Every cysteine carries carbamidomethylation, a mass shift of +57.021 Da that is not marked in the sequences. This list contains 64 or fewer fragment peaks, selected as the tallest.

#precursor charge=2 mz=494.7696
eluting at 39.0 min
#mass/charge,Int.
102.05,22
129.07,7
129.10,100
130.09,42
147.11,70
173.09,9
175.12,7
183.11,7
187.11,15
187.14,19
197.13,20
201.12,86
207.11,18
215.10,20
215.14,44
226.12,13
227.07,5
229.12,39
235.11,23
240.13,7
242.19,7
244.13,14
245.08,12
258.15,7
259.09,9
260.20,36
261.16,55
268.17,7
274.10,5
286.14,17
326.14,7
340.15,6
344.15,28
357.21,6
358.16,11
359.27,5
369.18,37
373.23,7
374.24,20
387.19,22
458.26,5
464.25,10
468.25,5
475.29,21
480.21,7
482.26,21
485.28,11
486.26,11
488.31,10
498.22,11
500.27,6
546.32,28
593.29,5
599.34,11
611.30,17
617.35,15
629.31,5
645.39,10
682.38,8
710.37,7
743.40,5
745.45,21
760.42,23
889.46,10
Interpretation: VEDVATINK - high, 99%
Formula: C42H73N11O16 | Share of listed intensity explained: 67% | Bond coverage: 8 of 8 | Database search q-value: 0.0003
Ion assignments: 129.10 = y1-H2O | 201.12 = a2 | 147.11 = y1 | 261.16 = y2 | 215.14 = internal-TI | 130.09 = y1-NH3 | 229.12 = b2 | 344.15 = b3 | 546.32 = y5 | 760.42 = y7 | 102.05 = E immonium | 387.19 = internal-DVAT | 475.29 = y4 | 215.10 = internal-DV | 197.13 = internal-TI-H2O | 374.24 = y3 | 187.14 = internal-TI-CO | 286.14 = internal-DVA | 187.11 = internal-DV-CO | 244.13 = y2-NH3 | 245.08 = internal-ED | 486.26 = p-NH3²⁺ | 889.46 = y8 | 645.39 = y6 | 173.09 = internal-AT | 326.14 = b3-H2O | 710.37 = b7-H2O | 357.21 = y3-NH3 | 458.26 = y4-NH3 | 227.07 = internal-ED-H2O | 743.40 = y7-NH3

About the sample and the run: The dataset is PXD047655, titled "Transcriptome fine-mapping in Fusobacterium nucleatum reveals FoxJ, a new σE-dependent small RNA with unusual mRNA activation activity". The sample originates from Fusobacterium nucleatum subsp. nucleatum ATCC 23726. Conditions of this sample: strain: ATCC 23726; material: cells; genome: NZ_CP028109.1. Protease used: trypsin. MS instrument: Orbitrap Fusion | fragmentation: HCD.